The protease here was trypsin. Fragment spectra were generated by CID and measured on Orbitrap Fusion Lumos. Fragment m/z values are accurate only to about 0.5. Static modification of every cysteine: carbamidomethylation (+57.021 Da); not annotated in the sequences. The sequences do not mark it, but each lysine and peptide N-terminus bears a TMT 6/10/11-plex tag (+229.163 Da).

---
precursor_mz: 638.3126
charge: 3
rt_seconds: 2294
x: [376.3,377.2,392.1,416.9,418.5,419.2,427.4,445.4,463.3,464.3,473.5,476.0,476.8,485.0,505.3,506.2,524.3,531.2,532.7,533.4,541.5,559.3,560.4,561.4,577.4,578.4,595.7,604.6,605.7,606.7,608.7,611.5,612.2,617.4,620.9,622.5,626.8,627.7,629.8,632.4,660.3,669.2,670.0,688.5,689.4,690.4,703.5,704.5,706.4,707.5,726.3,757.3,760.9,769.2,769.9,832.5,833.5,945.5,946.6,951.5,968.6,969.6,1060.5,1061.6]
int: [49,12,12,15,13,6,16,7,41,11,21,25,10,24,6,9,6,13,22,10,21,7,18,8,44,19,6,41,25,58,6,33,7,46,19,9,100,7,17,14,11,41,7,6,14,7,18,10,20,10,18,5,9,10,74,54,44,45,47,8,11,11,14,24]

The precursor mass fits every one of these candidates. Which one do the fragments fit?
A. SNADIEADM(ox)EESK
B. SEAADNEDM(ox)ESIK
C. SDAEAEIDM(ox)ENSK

Option C. Series b and y, matched ions: 4 for A, 5 for B and 14 for C.

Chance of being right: 99%
Fragment assignments: 376.3 y1, 463.3 y2, 577.4 y3, 706.4 y4, 427.4 y5²⁺, 968.6 y6, 485.0 y6²⁺, 541.5 y7²⁺, 703.5 b5, 832.5 b6, 416.9 b6²⁺, 945.5 b7, 473.5 b7²⁺, 1060.5 b8, 604.6 b9²⁺, 669.2 b10²⁺, 445.4 y2-H2O, 559.3 y3-H2O, 560.4 y3-NH3, 688.5 y4-H2O, 689.4 y4-NH3, 951.5 y6-NH3, 377.2 y1 M+1, 464.3 y2 M+1, 561.4 y3-NH3 M+1, 578.4 y3 M+1, 690.4 y4-NH3 M+1, 704.5 b5 M+1, 707.5 y4 M+1